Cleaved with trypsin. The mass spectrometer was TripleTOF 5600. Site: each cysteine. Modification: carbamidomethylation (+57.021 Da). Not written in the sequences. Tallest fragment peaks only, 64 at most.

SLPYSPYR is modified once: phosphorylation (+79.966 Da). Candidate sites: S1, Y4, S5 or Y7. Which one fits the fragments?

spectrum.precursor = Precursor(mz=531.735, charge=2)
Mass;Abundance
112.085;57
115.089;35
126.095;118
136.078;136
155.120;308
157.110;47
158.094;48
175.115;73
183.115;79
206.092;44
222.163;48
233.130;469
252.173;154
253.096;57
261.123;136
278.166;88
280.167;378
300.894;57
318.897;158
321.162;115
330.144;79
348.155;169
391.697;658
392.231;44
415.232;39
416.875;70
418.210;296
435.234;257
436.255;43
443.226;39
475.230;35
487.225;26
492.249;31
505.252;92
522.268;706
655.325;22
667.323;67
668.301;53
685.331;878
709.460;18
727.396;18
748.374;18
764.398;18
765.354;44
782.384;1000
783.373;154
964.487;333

S[Phospho]LPYSPYR, modified at S1. Ion(s) y6 2+ at 391.697, y5 at 685.331 and y6 at 782.384: match for S1, no match for Y4. Take y4 at 522.268, y5 at 685.331 and y6 at 782.384: this evidence fits S1 and not S5. Ion(s) y4 at 522.268, y5 at 685.331 and y6 at 782.384: match for S1, no match for Y7.

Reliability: 99%
Peak identities: imm Y 136.078 | y1-H2O 157.110 | y1-NH3 158.094 | b2-H3PO4 183.115 | PY-CO internal 233.130 | a2 253.096 | PY internal 261.123 | b3-H3PO4 280.167 | PYS-H2O internal 330.144 | PYS internal 348.155 | y6 2+ 391.697 | y3-NH3 418.210 | y3 435.234 | b4-H3PO4 443.226 | y4 522.268 | y5-H2O 667.323 | y5-NH3 668.301 | y5 685.331 | y6-NH3 765.354 | y6 782.384